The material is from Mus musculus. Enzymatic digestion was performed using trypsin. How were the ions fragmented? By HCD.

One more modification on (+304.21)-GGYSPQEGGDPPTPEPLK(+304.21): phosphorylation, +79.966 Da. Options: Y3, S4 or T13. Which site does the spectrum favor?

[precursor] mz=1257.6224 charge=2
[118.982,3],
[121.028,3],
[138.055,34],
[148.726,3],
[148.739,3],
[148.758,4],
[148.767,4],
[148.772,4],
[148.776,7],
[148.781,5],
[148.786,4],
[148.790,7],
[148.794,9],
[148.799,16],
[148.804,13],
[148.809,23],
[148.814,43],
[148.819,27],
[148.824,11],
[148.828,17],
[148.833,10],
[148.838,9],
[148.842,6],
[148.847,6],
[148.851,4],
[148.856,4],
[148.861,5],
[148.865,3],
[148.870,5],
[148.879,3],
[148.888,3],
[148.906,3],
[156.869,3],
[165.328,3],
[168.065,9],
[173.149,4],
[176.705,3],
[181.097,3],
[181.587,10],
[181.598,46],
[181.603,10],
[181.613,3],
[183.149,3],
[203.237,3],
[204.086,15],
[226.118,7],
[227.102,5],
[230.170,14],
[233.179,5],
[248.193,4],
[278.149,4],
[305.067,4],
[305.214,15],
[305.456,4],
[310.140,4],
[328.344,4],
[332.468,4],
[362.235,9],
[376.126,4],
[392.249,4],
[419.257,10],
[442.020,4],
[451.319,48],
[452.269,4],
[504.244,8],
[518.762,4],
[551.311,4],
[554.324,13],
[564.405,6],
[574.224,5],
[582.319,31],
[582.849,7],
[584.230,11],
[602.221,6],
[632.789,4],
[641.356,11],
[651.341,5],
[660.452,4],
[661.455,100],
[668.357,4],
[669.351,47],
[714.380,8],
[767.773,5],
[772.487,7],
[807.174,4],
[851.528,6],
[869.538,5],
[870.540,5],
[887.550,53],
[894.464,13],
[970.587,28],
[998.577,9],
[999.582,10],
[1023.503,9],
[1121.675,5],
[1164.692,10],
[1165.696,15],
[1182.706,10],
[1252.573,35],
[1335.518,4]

The peptide is (+304.21)-GGYSPQEGGDPPT(+79.97)PEPLK(+304.21), with the modification on T13. Ion evidence (b4 at 669.351, b6 at 894.464 and b10 at 1252.573) fits T13, not S4. T13 fits b3 at 582.319, b4 at 669.351 and b10 at 1252.573; the alternative, Y3, fails to.

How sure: confident
Annotated peaks: {"451.319": "y1", "564.405": "y2", "661.455": "y3", "887.550": "y5", "362.235": "b1", "419.257": "b2", "582.319": "b3", "669.351": "b4", "894.464": "b6", "1023.503": "b7", "1252.573": "b10", "772.487": "y4-H2O", "869.538": "y5-H2O", "970.587": "y6-H3PO4", "1164.692": "y8-H3PO4", "651.341": "b4-H2O", "554.324": "a3", "641.356": "a4", "226.118": "PQ internal", "227.102": "PE internal", "310.140": "DPP internal", "376.126": "PPT(+79.97) internal", "584.230": "PQEGGD internal", "602.221": "PPT(+79.97)PE internal", "305.214": "intact tag", "1165.696": "y8-H3PO4 isotope"}